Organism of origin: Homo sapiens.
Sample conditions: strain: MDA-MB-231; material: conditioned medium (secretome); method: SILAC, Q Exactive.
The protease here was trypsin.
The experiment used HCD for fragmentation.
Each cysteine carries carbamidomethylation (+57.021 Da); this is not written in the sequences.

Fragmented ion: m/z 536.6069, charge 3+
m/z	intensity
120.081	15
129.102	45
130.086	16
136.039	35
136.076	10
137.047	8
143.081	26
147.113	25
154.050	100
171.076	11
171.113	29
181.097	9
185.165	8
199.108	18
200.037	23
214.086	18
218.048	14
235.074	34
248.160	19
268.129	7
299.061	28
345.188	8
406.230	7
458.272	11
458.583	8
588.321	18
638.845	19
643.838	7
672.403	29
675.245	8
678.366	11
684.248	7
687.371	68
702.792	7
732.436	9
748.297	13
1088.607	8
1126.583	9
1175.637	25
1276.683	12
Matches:
- SM[Oxidation]PTSGALDRVASATK, probability 99%
PTMs: oxidation on M2 | Elemental formula: C65H114N20O25S | Calculated mass: 1606.7985 Da | Precursor error: +0.2 ppm | Explained intensity: 44% | Cleavages seen: 8 of 15 | Order not shown by the fragments: S1-M2, G6-D9, R10-A12, S13-A14
Labelled peaks: {"147.113": "y1+", "248.160": "y2+", "406.230": "y4+", "732.436": "y7+", "1088.607": "y11+", "1175.637": "y12+", "588.321": "y12++", "1276.683": "y13+", "638.845": "y13++", "687.371": "y14++", "458.583": "y14+++", "235.074": "b2+", "129.102": "y1-H2O+", "130.086": "y1-NH3+", "678.366": "y14-H2O++", "171.076": "b2-CH4SO+", "268.129": "b3-CH4SO+"}